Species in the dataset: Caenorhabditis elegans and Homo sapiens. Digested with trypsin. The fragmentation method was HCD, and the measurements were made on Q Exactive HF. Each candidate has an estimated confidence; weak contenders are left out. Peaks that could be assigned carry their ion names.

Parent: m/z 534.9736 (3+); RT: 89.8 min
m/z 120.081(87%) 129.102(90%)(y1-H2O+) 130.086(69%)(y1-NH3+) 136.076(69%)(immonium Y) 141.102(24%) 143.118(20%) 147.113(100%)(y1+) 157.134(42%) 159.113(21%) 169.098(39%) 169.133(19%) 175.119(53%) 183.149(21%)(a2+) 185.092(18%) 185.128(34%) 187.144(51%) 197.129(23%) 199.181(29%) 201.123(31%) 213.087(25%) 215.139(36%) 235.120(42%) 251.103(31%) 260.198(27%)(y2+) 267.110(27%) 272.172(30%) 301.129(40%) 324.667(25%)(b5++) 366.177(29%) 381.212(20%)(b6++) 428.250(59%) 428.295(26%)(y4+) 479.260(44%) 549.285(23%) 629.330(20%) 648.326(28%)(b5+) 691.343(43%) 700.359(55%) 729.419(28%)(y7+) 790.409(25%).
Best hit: IPHYHLLEATPAIK - 90%
Mods: none
Calculated mass: 1601.8930 Da
Mass error: +3.7 ppm
Cleavages seen: 6 of 13
Species: Caenorhabditis elegans
Precursor neutral mass: 1601.899 Da
Stretches of unproven order: I1-H5, E8-T10, P11-A12
Further peaks fit a co-eluting peptide: HEVIPDVLASNPPSK/3 at m/z 534.96, with b2+ 267.110, b3+ 366.177, y4+ 428.250, b4+ 479.260, y6+ 629.330, b6+ 691.343, b7+ 790.409